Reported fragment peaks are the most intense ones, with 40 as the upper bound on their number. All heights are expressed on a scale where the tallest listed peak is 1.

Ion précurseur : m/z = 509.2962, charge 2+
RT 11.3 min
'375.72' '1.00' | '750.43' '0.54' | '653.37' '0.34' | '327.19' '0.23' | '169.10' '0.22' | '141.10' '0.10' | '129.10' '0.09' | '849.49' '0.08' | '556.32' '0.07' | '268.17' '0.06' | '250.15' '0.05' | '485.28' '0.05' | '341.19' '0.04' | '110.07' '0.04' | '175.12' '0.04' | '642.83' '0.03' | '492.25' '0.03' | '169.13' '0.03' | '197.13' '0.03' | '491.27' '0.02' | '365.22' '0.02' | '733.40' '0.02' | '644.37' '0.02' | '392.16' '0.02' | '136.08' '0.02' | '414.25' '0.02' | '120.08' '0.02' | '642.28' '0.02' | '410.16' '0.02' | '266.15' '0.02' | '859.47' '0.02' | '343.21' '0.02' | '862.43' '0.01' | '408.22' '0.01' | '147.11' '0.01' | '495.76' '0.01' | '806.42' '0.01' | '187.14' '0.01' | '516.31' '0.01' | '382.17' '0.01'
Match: APVPPAAAPAR, firm, 99%
Elemental formula: C46H76N14O12
Calculated monoisotopic mass: 1016.5767 Da
Share of listed intensity explained: 86%
Bond coverage: 8 of 10
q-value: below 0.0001
Source protein: Uncharacterized protein (Amuc_1828, B2UN35)
Taxon: Akkermansia muciniphila
Ions assigned:
- a2, 141.10
- b2, 169.10
- int. PV-CO, 169.13
- y1, 175.12
- int. PV, 197.13
- b3-H2O, 250.15
- int. PPA, 266.15
- b3, 268.17
- y7^2, 327.19
- y3, 343.21
- b4, 365.22
- y8^2, 375.72
- int. PPAAA, 408.22
- y4, 414.25
- y5, 485.28
- y6, 556.32
- y7, 653.37
- y8-NH3, 733.40
- y8, 750.43
- y9, 849.49

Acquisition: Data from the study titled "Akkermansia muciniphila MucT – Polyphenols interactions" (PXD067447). The sample originates from Akkermansia muciniphila ATCC BAA-835. Sample conditions: strain: MucT (ATCC BAA-835); material: cells; medium: basal medium; treatment: vehicle control; time: 12 h. The protein sample was treated with trypsin for digestion. Fragmentation: HCD; instrument: Orbitrap Exploris 480.